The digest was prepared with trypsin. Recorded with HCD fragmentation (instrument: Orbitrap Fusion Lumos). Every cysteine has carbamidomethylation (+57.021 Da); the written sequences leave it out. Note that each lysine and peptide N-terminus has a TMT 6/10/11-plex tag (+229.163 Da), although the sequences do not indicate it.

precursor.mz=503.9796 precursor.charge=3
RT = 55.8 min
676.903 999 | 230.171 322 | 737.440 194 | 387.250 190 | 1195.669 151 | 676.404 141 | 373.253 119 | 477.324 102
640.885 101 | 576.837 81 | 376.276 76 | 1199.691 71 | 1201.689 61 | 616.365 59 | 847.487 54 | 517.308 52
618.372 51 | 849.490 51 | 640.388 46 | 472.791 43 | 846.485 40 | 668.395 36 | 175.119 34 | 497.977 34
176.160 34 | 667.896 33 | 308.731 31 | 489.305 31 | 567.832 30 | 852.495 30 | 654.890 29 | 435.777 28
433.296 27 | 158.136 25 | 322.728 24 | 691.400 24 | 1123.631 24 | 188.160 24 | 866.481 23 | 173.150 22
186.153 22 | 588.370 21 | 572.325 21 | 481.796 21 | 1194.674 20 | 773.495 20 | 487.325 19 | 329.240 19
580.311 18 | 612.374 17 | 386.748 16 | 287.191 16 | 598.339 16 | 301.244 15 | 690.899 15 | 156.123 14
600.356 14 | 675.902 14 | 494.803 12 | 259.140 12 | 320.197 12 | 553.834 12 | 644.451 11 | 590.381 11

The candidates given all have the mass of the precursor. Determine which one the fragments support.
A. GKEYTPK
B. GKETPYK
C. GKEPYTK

C, which is GKEPYTK. b and y ions matched: 10 for A, 10 for B and 14 for C.

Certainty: confident
Fragment matches:
230.171,intact tag
737.440,y4
387.250,b3++
477.324,y2
376.276,y1
517.308,b5++
640.388,y3
497.977,parent-H2O+++
567.832,b6++
435.777,b4++
322.728,b2++
866.481,y5
773.495,b3
612.374,y6++
287.191,b1
644.451,b2